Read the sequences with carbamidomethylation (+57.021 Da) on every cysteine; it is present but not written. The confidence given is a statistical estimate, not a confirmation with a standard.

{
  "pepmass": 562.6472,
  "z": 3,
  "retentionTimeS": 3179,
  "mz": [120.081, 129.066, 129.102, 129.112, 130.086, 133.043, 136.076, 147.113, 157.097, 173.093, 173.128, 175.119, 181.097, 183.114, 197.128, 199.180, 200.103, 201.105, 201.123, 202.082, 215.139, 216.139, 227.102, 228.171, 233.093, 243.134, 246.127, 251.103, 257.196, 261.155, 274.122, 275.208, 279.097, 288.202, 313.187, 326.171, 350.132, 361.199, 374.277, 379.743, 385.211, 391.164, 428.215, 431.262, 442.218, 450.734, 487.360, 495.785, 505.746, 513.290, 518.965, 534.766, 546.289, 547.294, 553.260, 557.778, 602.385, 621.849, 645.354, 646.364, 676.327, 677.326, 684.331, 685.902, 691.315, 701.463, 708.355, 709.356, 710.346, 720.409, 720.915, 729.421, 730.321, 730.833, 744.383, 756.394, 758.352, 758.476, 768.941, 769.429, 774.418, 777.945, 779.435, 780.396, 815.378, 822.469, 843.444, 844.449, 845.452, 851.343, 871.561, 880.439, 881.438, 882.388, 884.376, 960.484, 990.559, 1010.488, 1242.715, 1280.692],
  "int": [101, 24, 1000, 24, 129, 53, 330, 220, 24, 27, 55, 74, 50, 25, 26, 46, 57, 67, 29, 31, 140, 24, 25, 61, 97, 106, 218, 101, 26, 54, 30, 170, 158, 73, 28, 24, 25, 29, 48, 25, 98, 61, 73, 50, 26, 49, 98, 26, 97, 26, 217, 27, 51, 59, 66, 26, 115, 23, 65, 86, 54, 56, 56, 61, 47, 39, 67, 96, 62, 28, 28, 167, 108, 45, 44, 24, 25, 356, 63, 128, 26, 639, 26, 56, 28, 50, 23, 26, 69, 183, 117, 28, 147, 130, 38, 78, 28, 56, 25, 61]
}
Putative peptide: MPSKDQQLGVDLVKK, near certain
Modifications: none | Backbone bonds with an ion: 12 of 14 | Protein: Heat shock protein 60 (NEMVEDRAFT_v1g178049, A7RHS7) | Residues: 466-480 | Stretches of unproven order: D5-Q7
Explained peaks: 147.11 y1, 275.21 y2, 374.28 y3, 487.36 y4, 602.39 y5, 701.46 y6, 758.48 y7, 379.74 y7 2+, 871.56 y8, 1242.72 y11, 621.85 y11 2+, 685.90 y12 2+, 729.42 y13 2+, 777.95 y14 2+, 518.97 y14 3+, 815.38 b7, 129.10 y1-H2O, 130.09 y1-NH3, 257.20 y2-H2O, 720.41 y13-H2O 2+, 720.92 y13-NH3 2+, 768.94 y14-H2O 2+, 769.43 y14-NH3 2+, 201.11 a2, 313.19 int PSK, 385.21 int LGVD, 428.22 int PSKD, 684.33 int PSKDQQ

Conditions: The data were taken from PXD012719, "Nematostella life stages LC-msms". The material is from Nematostella vectensis. Enzymatic digestion was performed using trypsin. Instrument: Q Exactive, HCD.